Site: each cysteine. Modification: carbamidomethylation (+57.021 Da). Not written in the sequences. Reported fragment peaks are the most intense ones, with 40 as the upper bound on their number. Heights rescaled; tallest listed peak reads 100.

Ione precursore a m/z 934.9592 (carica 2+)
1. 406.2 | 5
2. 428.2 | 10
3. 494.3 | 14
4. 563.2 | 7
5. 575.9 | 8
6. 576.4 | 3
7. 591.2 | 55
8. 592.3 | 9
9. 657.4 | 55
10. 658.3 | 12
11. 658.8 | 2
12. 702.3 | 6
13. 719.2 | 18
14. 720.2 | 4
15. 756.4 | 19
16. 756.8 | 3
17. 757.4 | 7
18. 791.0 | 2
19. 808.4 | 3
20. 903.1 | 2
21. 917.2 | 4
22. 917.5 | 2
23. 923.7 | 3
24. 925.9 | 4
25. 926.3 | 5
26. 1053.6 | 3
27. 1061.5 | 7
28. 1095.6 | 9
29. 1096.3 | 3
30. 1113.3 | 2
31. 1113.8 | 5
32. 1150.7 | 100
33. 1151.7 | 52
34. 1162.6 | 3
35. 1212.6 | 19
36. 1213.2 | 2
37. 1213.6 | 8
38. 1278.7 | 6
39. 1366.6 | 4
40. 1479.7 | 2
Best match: M[+15.9949]EILGFTPEQQASVFR
Reliability: probable
Modified residues: oxidation on M1; Intensity explained: 4%; Backbone bonds with an ion: 3 of 15; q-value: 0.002; Protein's organism: Prymnesium parvum
Peak labels: 1061.5 y9, 1366.6 y12, 1479.7 y13, 808.4 b7, 925.9 precursor-H2O^2

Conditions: organism=Prymnesium parvum. The sample: strain: 12B1; material: lyophilized cell pellet; extract: tryptic peptides (urea/SDS lysate). Protein digestion was performed with trypsin. Note that the data were acquired on Orbitrap Fusion with CID fragmentation. Low-resolution MS/MS; allow 0.5 m/z on fragment masses.